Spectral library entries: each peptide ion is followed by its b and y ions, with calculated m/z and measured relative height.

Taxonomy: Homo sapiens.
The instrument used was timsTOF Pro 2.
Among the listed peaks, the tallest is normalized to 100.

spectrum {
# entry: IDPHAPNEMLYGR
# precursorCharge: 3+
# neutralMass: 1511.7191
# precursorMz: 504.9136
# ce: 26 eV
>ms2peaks
> 508.288	100 [y4+]
> 639.328	64 [y5+]
> 395.204	62 [y3+]
> 642.811	50 [y11++]
> 594.285	39 [y10++]
> 874.405	33 [b8+]
> 700.325	28 [y12++]
> 534.267	25 [b5+]
> 1050.504	18 [y9+]
> 503.227	17 [b9++]
> 437.706	16 [b8++]
> 490.237	16 [y8++]
> 1118.530	15 [b10+]
> 525.755	14 [y9++]
> 745.363	14 [b7+]
> 979.467	13 [y8+]
> 229.118	13 [b2+]
> 768.371	12 [y6+]
> 1005.446	12 [b9+]
> 1187.563	11 [y10+]
> 232.140	10 [y2+]
> 882.414	9 [y7+]
> 463.230	9 [b4+]
> 631.320	5 [b6+]
}

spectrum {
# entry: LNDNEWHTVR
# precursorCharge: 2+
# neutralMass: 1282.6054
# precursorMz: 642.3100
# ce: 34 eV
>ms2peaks
> 698.373	100 [y5+]
> 512.294	81 [y4+]
> 375.235	61 [y3+]
> 909.385	50 [b7+]
> 941.459	45 [y7+]
> 1010.433	42 [b8+]
> 274.187	38 [y2+]
> 586.247	36 [b5+]
> 772.326	36 [b6+]
> 1109.501	34 [b9+]
> 1056.486	28 [y8+]
> 457.204	24 [b4+]
> 827.416	17 [y6+]
> 1170.529	8 [y9+]
}

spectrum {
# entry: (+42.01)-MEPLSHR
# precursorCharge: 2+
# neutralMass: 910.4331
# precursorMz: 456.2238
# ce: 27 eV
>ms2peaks
> 609.347	100 [y5+]
> 738.389	36 [y6+]
> 512.294	25 [y4+]
> 312.178	15 [y2+]
> 400.154	15 [b3+]
> 399.210	9 [y3+]
> 737.329	4 [b6+]
> 303.101	2 [b2+]
}

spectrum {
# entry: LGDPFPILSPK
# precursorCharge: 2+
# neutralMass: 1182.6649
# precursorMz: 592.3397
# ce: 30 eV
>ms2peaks
> 654.419	100 [y6+]
> 898.540	81 [y8+]
> 286.140	59 [b3+]
> 331.198	26 [y3+]
> 740.398	23 [b7+]
> 444.282	22 [y4+]
> 1070.588	22 [y10+]
> 244.166	20 [y2+]
> 383.193	20 [b4+]
> 801.487	18 [y7+]
> 940.514	17 [b9+]
> 557.366	16 [y5+]
> 1013.567	14 [y9+]
> 627.314	10 [b6+]
> 530.261	10 [b5+]
> 853.482	10 [b8+]
}

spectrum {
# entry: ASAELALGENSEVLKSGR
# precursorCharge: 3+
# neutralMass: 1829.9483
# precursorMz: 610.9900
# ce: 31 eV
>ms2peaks
> 680.365	100 [y13++]
> 644.846	57 [y12++]
> 588.304	53 [y11++]
> 736.907	52 [y14++]
> 836.947	45 [y16++]
> 559.794	37 [y10++]
> 319.172	34 [y3+]
> 875.495	34 [y8+]
> 560.352	33 [y5+]
> 359.156	31 [b4+]
> 656.361	28 [b7+]
> 828.926	28 [b17++]
> 447.267	26 [y4+]
> 989.537	24 [y9+]
> 232.140	23 [y2+]
> 801.428	21 [y15++]
> 495.272	20 [y9++]
> 543.277	19 [b6+]
> 659.420	17 [y6+]
> 880.463	17 [y17++]
> 1118.580	17 [y10+]
> 788.462	15 [y7+]
> 1175.601	15 [y11+]
> 472.240	10 [b5+]
}

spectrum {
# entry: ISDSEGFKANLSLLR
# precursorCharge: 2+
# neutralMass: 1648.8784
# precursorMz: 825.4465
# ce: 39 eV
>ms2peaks
> 914.578	100 [y8+]
> 786.483	84 [y7+]
> 736.315	59 [b7+]
> 935.447	56 [b9+]
> 1118.668	47 [y10+]
> 601.403	41 [y5+]
> 715.446	34 [y6+]
> 1247.711	27 [y11+]
> 532.225	23 [b5+]
> 864.410	23 [b8+]
}

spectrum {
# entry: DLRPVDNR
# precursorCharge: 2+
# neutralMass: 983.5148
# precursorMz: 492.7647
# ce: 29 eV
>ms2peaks
> 696.367	100 [b6+]
> 581.341	83 [b5+]
> 289.162	62 [y2+]
> 404.189	49 [y3+]
> 600.310	28 [y5+]
> 385.219	27 [b3+]
> 810.410	11 [b7+]
}

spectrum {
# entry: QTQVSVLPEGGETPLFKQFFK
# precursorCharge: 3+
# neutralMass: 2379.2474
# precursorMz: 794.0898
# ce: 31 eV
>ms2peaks
> 1054.608	100 [y8+]
> 962.514	94 [y17++]
> 230.114	90 [b2+]
> 699.874	81 [y12++]
> 457.241	77 [b4+]
> 918.998	74 [y16++]
> 1012.049	64 [y18++]
> 527.808	62 [y8++]
> 756.425	55 [b7+]
> 1076.078	55 [y19++]
> 812.922	50 [y14++]
> 441.250	48 [y3+]
> 358.172	46 [b3+]
> 869.464	46 [y15++]
> 1326.654	46 [b13+]
> 982.520	39 [b9+]
> 578.332	34 [y9++]
> 1225.606	21 [b12+]
> 544.273	10 [b5+]
> 1341.720	10 [y11+]
}

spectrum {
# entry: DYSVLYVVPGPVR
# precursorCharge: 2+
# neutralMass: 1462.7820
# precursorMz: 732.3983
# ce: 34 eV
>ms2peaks
> 886.515	100 [y8+]
> 525.314	62 [y5+]
> 741.345	56 [b6+]
> 624.383	54 [y6+]
> 840.414	40 [b7+]
> 723.451	21 [y7+]
> 578.282	14 [b5+]
}

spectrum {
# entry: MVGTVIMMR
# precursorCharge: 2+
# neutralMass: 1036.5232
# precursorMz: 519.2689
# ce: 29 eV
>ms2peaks
> 807.422	100 [y7+]
> 906.490	47 [y8+]
> 288.138	27 [b3+]
> 437.200	27 [y3+]
> 750.400	23 [y6+]
> 550.284	18 [y4+]
> 649.352	18 [y5+]
}